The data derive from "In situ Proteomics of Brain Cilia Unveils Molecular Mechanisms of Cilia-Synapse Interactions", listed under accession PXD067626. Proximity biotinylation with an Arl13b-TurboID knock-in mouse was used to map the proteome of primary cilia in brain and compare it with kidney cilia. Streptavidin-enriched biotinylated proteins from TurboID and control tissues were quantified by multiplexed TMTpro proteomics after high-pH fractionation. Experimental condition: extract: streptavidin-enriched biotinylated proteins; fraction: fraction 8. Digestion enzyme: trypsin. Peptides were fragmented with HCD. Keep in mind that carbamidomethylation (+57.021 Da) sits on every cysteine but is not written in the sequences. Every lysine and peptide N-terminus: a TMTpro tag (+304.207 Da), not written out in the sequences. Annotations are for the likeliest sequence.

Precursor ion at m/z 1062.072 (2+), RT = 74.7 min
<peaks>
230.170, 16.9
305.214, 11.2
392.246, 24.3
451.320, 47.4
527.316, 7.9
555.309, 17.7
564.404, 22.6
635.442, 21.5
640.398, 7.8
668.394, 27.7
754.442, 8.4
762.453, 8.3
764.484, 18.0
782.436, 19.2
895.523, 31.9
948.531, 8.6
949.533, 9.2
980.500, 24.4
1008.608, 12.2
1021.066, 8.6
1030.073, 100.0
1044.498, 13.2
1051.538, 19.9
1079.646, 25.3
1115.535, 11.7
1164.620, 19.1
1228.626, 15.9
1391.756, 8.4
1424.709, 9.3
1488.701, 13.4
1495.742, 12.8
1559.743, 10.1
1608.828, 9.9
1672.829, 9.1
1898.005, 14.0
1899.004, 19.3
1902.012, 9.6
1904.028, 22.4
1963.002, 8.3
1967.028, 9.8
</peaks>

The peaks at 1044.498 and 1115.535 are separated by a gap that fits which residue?
The gap comes to 71.037. The residue that fits is alanine (A), residue mass 71.037.

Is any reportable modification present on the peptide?
Yes (oxidation on M5).

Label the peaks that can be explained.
{"451.32": "y1", "564.40": "y2", "635.44": "y3", "764.48": "y4", "895.52": "y5", "1008.61": "y6", "1079.65": "y7", "392.25": "b1", "555.31": "b2", "668.39": "b3", "782.44": "b4", "1044.50": "b6", "1115.54": "b7", "1228.63": "b8", "1488.70": "b10", "1559.74": "b11", "1672.83": "b12", "1391.76": "y10-CH4SO", "980.50": "b6-CH4SO", "1051.54": "b7-CH4SO", "1164.62": "b8-CH4SO", "1424.71": "b10-CH4SO", "1495.74": "b11-CH4SO", "1608.83": "b12-CH4SO", "527.32": "a2", "640.40": "a3", "754.44": "a4", "1030.07": "parent-CH4SO^2", "305.21": "tag ion"}

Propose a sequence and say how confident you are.
SYLNM[Oxidation]DAIMEAIK - 99%

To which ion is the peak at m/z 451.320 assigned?
m/z 451.320 is labelled y1, which refers to the last residue (K), charge 1+.

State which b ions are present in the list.
b1, b2, b3, b4, b6, b7, b8, b10, b11 and b12.

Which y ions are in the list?
y1, y2, y3, y4, y5, y6 and y7.